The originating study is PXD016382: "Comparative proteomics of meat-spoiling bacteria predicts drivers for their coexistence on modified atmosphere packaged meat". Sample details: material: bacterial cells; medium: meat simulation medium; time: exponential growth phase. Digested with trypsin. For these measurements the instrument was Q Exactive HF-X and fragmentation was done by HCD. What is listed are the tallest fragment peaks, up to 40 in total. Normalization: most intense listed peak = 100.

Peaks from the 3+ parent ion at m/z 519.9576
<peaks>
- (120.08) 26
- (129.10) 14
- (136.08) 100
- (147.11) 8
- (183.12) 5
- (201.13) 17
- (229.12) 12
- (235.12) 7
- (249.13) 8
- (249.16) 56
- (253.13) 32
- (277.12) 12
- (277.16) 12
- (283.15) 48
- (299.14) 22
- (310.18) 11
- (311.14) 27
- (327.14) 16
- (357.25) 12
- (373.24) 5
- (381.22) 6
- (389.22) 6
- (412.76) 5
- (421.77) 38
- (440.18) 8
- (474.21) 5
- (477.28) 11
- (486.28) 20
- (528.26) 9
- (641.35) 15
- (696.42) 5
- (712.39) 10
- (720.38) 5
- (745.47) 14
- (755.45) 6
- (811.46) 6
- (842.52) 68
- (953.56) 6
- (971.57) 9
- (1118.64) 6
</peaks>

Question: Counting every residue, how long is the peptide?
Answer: Its length is 12 residues.

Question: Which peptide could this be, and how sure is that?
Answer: IYYFEPPYKPLK
ID confidence: 99%

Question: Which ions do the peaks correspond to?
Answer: 120.08 (immonium F); 129.10 (y1-H2O); 136.08 (immonium Y); 147.11 (y1); 249.13 (int FE-CO); 249.16 (a2); 277.12 (int FE); 277.16 (b2); 283.15 (int YF-CO); 299.14 (int YY-CO); 311.14 (int YF); 327.14 (int YY); 357.25 (y3); 373.24 (y6 2+); 389.22 (int PYK); 421.77 (y7 2+); 474.21 (int YYF); 477.28 (y8-H2O 2+); 486.28 (int PPYK); 641.35 (y10 2+); 696.42 (int PPYKPL); 745.47 (y6); 842.52 (y7); 953.56 (y8-H2O); 971.57 (y8); 1118.64 (y9)